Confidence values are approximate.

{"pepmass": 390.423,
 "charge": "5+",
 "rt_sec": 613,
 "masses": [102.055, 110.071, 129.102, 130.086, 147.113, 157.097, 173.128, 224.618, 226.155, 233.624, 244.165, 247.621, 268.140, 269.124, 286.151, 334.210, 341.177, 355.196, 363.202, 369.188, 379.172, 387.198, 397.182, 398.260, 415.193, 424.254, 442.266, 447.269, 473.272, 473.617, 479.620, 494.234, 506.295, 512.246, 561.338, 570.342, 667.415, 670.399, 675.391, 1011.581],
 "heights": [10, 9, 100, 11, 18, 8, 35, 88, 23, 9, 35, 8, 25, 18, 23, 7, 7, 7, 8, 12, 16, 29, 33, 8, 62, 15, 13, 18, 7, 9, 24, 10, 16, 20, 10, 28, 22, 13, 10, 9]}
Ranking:
#1 EREPPSIKTDKPKPTPK: confident, 99%
Mods: none
Molecular formula: C86H146N24O27
Monoisotopic mass: 1947.0789 Da
Share of listed intensity explained: 74%
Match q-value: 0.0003
Protein: Triadin (TRDN, Q13061)
Residues: 586-602
Neutral mass: 1947.079 Da
Order not shown by the fragments: E1-R2, S6-I7, T9-D10, P12-K13, P14-T15
Peak annotations: 102.06 [a1], 129.10 [y1-18], 130.09 [y1-17], 147.11 [y1], 226.16 [y2-18], 244.17 [y2], 247.62 [b4-18^2], 268.14 [b2-18], 269.12 [b2-17], 286.15 [b2], 334.21 [y6^2], 387.20 [a3], 397.18 [b3-18], 398.26 [y7^2], 415.19 [b3], 424.25 [y4-18], 442.27 [y4], 447.27 [y12^3], 473.27 [int(KTDK)], 479.62 [y13^3], 494.23 [b4-18], 506.30 [y9^2], 512.25 [b4], 561.34 [y10-18^2], 570.34 [y10^2], 667.42 [y6], 670.40 [y12^2], 1011.58 [y9]

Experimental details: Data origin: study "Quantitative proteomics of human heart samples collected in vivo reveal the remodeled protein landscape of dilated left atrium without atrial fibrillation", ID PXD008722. The sample comes from Homo sapiens. Deep label-free proteomics of cardiac biopsies taken during mitral valve surgery from patients with mitral valve regurgitation and dilated left atrium but no atrial fibrillation, comparing right atrium, left atrium and left ventricle. These runs cover only right atrial biopsies from three individuals, each pre-fractionated into 12 high-pH fractions. The digest was prepared with trypsin. The mass spectrometer used was Q Exactive, with HCD as the fragmentation method.